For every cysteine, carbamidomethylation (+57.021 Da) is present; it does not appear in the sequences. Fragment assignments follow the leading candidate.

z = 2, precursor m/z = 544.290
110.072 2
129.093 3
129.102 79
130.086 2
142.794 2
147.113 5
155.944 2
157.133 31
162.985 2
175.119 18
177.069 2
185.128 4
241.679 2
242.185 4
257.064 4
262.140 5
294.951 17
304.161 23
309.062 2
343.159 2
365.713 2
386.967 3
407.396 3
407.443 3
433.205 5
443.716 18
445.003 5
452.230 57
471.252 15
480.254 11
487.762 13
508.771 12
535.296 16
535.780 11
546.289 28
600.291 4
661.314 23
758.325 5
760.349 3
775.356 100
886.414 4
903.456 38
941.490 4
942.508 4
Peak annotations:
175.119: y1+ +R
304.161: y2+ +E
433.205: y3+ +E
546.289: y4+ +I
661.314: y5+ +D
775.356: y6+ +N
903.456: y7+ +K
452.230: y7++
508.771: y8++ +L
185.128: b2+ +AL
758.325: y6-NH3+
443.716: y7-NH3++
157.133: a2+
535.780: precursor-NH3++
242.185: internal-LK
343.159: internal-NDI
471.252: internal-LKND
Leading candidate: ALKNDIEER
Match confidence: 99%
Modified residues: none
Calculated mass: 1086.5669 Da
Explained intensity: 66%
Protein: Epidermal growth factor-like protein 6 (EGFL6, Q8IUX8)
Taxon: Homo sapiens

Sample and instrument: Species sampled: Homo sapiens. The enzyme used for digestion was trypsin. Fragmented by HCD.